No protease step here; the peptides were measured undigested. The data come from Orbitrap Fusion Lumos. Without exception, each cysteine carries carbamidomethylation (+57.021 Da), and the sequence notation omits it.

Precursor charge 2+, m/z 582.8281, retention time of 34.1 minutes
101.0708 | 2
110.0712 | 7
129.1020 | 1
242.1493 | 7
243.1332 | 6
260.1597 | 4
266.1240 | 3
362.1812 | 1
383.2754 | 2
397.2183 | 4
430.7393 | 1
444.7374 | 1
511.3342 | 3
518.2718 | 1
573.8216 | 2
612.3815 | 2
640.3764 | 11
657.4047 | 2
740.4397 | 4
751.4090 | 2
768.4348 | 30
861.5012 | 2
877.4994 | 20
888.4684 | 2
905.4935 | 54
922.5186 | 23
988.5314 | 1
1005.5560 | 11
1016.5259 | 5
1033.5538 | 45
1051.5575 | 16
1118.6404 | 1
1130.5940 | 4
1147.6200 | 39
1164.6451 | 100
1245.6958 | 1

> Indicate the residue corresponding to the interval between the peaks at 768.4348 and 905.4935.
Peak-to-peak difference 137.0587; matches histidine (H), residue mass 137.0589.

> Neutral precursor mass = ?
Mass (neutral) 1163.642 Da, computed as (m/z − 1.00728) × 2.

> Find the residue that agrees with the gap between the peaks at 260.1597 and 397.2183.
The residue mass of histidine (H) is 137.0589, which matches the gap of 137.0586.

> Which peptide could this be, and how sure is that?
RLLQEQHQL
Estimated probability: 99%
Other contenders: none

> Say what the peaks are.
| m/z | ion |
|---|---|
| 260.1597 | y2 |
| 397.2183 | y3 |
| 383.2754 | b3 |
| 511.3342 | b4 |
| 640.3764 | b5 |
| 768.4348 | b6 |
| 905.4935 | b7 |
| 1033.5538 | b8 |
| 242.1493 | y2-H2O |
| 243.1332 | y2-NH3 |
| 751.4090 | b6-NH3 |
| 888.4684 | b7-NH3 |
| 444.7374 | b7-NH3++ |
| 1016.5259 | b8-NH3 |
| 612.3815 | a5 |
| 740.4397 | a6 |
| 877.4994 | a7 |
| 1005.5560 | a8 |
| 573.8216 | parent-H2O++ |
| 1164.6451 | parent |
| 266.1240 | internal-QH |
| 101.0708 | immonium Q |
| 110.0712 | immonium H |